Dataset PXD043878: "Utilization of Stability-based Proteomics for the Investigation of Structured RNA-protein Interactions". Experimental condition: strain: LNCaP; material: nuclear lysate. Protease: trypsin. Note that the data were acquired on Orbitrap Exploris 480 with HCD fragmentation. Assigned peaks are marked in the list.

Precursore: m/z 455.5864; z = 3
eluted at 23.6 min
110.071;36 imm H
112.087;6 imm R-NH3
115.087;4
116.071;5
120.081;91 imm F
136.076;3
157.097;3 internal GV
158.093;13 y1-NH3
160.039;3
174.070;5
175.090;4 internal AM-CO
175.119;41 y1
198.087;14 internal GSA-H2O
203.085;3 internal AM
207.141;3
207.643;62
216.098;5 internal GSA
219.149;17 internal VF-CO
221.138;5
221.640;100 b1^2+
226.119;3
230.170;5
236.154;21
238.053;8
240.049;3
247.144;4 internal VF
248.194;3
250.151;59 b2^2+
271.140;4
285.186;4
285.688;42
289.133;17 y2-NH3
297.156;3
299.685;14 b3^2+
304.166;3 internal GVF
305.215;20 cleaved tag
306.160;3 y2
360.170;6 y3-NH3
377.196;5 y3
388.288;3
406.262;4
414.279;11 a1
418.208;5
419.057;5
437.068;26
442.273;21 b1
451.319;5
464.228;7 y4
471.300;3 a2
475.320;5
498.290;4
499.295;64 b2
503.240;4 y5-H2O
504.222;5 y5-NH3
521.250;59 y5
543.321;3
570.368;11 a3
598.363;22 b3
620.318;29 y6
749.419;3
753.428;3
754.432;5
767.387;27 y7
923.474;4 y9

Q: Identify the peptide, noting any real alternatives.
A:
1) (tmtpro)-HGVFVGSAMR (0.99)

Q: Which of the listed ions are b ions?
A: b1, b2 and b3.

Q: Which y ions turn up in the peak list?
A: y1, y2, y3, y4, y5, y6, y7 and y9.